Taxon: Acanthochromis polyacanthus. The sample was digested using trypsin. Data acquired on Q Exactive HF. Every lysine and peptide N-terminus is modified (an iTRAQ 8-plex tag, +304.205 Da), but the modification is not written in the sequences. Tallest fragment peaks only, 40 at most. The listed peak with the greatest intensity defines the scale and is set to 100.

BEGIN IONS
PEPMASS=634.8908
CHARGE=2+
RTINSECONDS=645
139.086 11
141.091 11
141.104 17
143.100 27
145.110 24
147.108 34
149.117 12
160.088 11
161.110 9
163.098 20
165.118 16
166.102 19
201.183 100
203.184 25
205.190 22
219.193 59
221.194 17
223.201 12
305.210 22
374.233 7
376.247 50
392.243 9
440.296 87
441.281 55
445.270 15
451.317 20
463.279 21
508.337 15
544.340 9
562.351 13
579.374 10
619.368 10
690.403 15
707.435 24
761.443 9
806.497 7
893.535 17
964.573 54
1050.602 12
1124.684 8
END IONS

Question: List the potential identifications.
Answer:
1. ASVGAAGK (99%)

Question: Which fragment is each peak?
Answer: 376.247: b1, 707.435: y5, 305.210: tag ion, 463.279: b2, 451.317: y1, 893.535: y7, 508.337: y2, 690.403: b5, 445.270: b2-H2O, 562.351: b3, 619.368: b4, 579.374: y3, 761.443: b6, 544.340: b3-H2O, 806.497: y6

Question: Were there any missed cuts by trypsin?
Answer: Missed sites: 0.

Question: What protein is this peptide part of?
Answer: 40S ribosomal protein S24 (A0A3Q1FD91), residues 123 to 130 (shared; other genes: 2).

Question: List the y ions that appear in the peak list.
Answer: y1, y2, y3, y5, y6 and y7.